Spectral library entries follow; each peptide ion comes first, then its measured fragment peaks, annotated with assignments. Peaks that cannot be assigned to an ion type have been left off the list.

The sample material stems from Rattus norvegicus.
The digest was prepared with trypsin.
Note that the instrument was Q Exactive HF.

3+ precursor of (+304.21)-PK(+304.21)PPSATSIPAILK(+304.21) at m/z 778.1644
```
141.102 11 (int PA-CO),
169.097 22 (int PA),
282.181 9 (int IPA),
305.214 15 (tag ion),
451.320 45 (y1),
564.404 34 (y2),
677.488 17 (y3),
748.525 12 (y4),
819.491 6 (b11-H2O++),
834.569 44 (b2),
845.578 100 (y5),
1115.707 10 (b5),
1186.743 14 (b6),
1269.785 4 (b7-H2O),
1287.797 25 (b7),
1346.833 16 (a8),
1356.812 51 (b8-H2O),
1374.823 72 (b8),
1459.913 21 (a9),
1469.898 24 (b9-H2O),
1487.908 30 (b9),
1498.917 15 (y12),
1656.000 6 (b11)
```
How sure: almost certain

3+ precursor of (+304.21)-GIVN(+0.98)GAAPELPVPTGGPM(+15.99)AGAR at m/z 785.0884
```
175.119 29 (y1),
244.093 34 (int N(+0.98)GA),
305.214 13 (tag ion),
340.187 16 (int PEL),
475.320 17 (b2),
574.388 17 (b3),
668.347 8 (y8-CH4SO),
689.415 25 (b4),
732.347 13 (y8),
746.437 27 (b5),
789.479 10 (a6),
817.475 59 (b6),
833.394 10 (y9),
866.447 66 (y10-CH4SO),
888.511 100 (b7),
930.446 73 (y10),
1062.569 76 (y12-CH4SO),
1114.609 20 (b9),
1126.568 40 (y12),
1227.693 9 (b10)
```
How sure: highly likely
Other contenders: (+304.21)-GIVN(+0.98)GAAPELPVPTGGP(+15.99)MAGAR - less likely